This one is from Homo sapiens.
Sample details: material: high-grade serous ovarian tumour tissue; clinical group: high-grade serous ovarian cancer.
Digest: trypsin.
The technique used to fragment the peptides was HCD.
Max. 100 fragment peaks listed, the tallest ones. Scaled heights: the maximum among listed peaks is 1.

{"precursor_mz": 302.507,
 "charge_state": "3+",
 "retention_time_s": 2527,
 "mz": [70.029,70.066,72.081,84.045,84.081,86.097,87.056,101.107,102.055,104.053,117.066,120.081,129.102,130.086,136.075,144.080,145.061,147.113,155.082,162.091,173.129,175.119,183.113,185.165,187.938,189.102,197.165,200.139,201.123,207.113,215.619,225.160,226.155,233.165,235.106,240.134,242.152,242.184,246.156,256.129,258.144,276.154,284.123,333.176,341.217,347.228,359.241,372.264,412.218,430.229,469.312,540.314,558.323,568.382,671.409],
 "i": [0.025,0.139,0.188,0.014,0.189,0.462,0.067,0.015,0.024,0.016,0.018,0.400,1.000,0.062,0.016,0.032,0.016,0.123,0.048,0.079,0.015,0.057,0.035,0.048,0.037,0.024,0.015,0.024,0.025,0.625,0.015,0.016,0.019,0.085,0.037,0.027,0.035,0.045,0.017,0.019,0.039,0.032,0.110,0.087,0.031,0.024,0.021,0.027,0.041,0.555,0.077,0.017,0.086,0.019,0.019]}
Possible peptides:
1. SFLKPGEK: fairly high
Mods: none
Molecular formula: C42H68N10O12
Intensity explained: 79%
Peaks accounted for: immonium P at 70.07 | immonium E-H2O at 84.05 | immonium K-NH3 at 84.08 | immonium L/I at 86.10 | immonium K at 101.11 | immonium E at 102.06 | immonium F at 120.08 | y1-H2O at 129.10 | y1-NH3 at 130.09 | y1 at 147.11 | PG internal at 155.08 | a2 at 207.11 | y4++ at 215.62 | KP internal at 226.16 | b2 at 235.11 | LK internal at 242.18 | y2-H2O at 258.14 | y2 at 276.15 | PGE internal at 284.12 | y3 at 333.18 | y4-H2O at 412.22 | y4 at 430.23 | y5-H2O at 540.31 | y5 at 558.32 | y6 at 671.41